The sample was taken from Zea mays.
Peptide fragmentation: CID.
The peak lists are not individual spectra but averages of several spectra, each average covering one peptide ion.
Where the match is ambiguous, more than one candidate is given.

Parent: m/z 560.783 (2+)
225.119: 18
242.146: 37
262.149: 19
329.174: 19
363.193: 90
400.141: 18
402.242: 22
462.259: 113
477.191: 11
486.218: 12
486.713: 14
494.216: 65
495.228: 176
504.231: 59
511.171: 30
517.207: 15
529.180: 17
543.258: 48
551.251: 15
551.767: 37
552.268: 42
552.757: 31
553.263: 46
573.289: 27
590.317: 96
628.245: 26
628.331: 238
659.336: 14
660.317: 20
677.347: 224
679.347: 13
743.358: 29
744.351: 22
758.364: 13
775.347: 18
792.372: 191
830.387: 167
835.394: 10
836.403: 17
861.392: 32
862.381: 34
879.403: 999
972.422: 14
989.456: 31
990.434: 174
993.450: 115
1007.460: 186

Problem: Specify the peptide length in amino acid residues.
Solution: Length: 10 residues.

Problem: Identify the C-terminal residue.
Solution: Arginine, R.

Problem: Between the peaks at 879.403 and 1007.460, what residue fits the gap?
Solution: Taking the difference yields 128.057, in agreement with glutamine (Q), residue mass 128.059.

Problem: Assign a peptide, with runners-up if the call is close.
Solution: IQSDSQVTSR, probability 0.99

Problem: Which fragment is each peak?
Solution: 225.119 b2-NH3, 242.146 b2, 262.149 y2, 329.174 b3, 363.193 y3, 462.259 y4, 495.228 y9-H2O^2+, 504.231 y9^2+, 551.767 precursor-H2O^2+, 552.268 precursor-H2O^2+ iso1, 573.289 y5-NH3, 590.317 y5, 659.336 y6-H2O, 660.317 y6-NH3, 677.347 y6, 775.347 y7-NH3, 792.372 y7, 861.392 y8-H2O, 862.381 y8-NH3, 879.403 y8, 989.456 y9-H2O, 990.434 y9-NH3, 1007.460 y9